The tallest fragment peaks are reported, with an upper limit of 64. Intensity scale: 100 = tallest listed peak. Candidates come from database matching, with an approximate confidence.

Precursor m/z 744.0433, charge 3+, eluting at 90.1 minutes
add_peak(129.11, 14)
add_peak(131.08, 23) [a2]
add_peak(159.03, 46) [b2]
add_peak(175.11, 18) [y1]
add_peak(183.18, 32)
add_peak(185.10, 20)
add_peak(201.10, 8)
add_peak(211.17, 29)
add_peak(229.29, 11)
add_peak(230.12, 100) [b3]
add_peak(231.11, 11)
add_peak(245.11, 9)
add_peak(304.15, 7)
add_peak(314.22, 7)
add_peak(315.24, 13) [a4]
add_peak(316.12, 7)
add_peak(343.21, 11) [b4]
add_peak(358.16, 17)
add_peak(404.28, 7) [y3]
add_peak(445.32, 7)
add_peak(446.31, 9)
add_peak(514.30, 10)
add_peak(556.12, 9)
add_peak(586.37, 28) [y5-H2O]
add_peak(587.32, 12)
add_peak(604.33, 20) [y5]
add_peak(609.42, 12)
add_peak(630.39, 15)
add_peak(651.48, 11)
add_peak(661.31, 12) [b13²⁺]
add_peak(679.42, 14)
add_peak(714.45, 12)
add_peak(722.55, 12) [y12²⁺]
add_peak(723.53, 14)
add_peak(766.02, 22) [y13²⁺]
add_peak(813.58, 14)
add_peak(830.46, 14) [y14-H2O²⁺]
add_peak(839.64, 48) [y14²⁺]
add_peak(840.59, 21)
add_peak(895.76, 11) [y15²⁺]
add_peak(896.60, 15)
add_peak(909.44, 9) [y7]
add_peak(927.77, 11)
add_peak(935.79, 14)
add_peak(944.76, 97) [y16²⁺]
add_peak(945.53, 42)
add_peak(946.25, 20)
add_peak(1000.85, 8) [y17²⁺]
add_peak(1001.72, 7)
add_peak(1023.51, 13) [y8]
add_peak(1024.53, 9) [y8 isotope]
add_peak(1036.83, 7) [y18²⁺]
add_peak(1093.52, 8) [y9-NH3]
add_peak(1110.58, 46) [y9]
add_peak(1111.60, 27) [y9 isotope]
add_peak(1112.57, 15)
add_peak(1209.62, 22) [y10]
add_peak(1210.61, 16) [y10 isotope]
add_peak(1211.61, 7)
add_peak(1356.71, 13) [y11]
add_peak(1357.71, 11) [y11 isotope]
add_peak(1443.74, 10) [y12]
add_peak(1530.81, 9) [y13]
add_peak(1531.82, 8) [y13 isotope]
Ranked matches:
1. SAALPIFSSFVSNW[+3.9949]DEATKR	70%
Precursor neutral mass: 2229.108 Da

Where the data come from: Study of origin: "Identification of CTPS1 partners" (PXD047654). Taxonomy: Homo sapiens. Conditions of this sample: strain: HEK293T; material: cells; extract: GFP-Trap immunoprecipitate, on-bead tryptic digest. Digestion protease: trypsin. Data were collected with HCD fragmentation on Orbitrap Fusion. Fragment m/z values are accurate only to about 0.5.